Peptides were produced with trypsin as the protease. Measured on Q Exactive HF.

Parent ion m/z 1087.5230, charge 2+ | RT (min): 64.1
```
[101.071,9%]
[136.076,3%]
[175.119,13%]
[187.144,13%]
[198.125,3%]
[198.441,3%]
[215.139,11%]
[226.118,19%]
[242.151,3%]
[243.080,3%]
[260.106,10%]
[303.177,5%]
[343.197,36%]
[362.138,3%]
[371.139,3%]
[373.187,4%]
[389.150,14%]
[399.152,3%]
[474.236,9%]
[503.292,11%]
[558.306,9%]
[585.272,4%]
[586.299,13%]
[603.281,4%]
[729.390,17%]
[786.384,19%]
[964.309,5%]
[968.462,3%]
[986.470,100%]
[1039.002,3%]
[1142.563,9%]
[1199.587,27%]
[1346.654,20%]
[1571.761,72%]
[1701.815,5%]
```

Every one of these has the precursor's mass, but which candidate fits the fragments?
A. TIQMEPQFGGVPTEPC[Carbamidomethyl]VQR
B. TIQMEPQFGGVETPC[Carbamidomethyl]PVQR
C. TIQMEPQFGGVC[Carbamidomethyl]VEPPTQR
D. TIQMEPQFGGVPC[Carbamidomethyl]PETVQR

The answer is D.

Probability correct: 0.99
Assignments: y(8) (986.470); y(14) (1571.761); b(3) (343.197); y(11) (1199.587); y(12) (1346.654); y(14)^2 (786.384); PQ internal (226.118); y(6) (729.390); QME internal (389.150); a(2) (187.144); y(1) (175.119); PQFGGV internal (586.299); b(2) (215.139); y(4) (503.292); QM internal (260.106); imm. Q (101.071); b(4) (474.236); y(10) (1142.563); y(2) (303.177); IQM internal (373.187); b(5) (603.281); b(5)-H2O (585.272); QME-H2O internal (371.139); y(8)-H2O (968.462); IQ internal (242.151); PQ-CO internal (198.125)